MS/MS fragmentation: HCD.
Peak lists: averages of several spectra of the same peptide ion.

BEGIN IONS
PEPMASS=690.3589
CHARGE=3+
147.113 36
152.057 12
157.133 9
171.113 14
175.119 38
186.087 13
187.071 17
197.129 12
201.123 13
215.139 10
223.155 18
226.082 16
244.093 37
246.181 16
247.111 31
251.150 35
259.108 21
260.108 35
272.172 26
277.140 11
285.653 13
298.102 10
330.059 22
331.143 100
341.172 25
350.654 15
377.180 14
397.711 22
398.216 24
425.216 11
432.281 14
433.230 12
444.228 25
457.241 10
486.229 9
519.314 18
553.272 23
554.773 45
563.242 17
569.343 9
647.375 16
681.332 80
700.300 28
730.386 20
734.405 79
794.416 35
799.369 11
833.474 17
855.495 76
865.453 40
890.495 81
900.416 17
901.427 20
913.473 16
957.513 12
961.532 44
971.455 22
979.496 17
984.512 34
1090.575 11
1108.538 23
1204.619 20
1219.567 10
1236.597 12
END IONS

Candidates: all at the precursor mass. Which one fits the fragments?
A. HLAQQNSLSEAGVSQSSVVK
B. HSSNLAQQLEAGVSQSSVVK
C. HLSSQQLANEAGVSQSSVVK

(C)
Matching b and y ions: 15 for A, 15 for B and 25 for C.

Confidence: very high, 99%
Peak identities:
- 147.113: y1+
- 186.087: internal-AN
- 201.123: internal-LS
- 223.155: a2+
- 226.082: internal-NE-H2O
- 244.093: internal-NE
- 246.181: y2+
- 251.150: b2+
- 277.140: b5++
- 341.172: b6++
- 397.711: b7++
- 425.216: b4+
- 432.281: y4+
- 433.230: b8++
- 457.241: internal-SQQL
- 519.314: y5+
- 553.272: b5+
- 554.773: b10++
- 647.375: y6+
- 681.332: b6+
- 734.405: y7+
- 794.416: b7+
- 833.474: y8+
- 865.453: b8+
- 890.495: y9+
- 961.532: y10+
- 979.496: b9+
- 1090.575: y11+
- 1108.538: b10+
- 1204.619: y12+
- 1219.567: b12-NH3+
- 1236.597: b12+